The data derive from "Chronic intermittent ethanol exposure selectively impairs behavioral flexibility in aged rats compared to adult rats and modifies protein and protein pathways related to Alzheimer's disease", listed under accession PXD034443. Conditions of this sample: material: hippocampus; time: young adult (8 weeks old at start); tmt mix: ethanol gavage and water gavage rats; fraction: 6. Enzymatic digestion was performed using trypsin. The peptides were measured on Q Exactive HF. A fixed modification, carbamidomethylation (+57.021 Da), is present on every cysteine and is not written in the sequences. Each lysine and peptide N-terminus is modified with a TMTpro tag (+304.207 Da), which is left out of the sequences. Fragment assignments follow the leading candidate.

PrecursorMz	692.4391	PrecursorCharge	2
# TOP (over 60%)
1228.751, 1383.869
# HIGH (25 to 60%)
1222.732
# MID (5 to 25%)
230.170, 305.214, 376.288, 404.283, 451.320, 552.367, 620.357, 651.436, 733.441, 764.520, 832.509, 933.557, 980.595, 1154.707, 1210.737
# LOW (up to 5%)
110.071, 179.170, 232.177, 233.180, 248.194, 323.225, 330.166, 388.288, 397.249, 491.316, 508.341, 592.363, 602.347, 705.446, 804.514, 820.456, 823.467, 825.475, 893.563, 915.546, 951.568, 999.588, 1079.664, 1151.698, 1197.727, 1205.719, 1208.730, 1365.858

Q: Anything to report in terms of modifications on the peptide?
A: Negative.

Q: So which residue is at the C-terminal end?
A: Lysine, i.e. K.

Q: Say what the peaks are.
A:
- y1 +K, 451.320
- y2 +T, 552.367
- y3 +V, 651.436
- y4 +I, 764.520
- y5 +E, 893.563
- y6 +S, 980.595
- b1 +V, 404.283
- b2 +S, 491.316
- b3 +E, 620.357
- b4 +I, 733.441
- b5 +V, 832.509
- b6 +T, 933.557
- b3-H2O, 602.347
- b6-H2O, 915.546
- a1, 376.288
- a3, 592.363
- a4, 705.446
- a5, 804.514
- precursor, 1383.869
- internal SEI, 330.166
- intact tag, 305.214

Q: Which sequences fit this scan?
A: VSEIVTK - 99%

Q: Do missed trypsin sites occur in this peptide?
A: Missed sites: 0.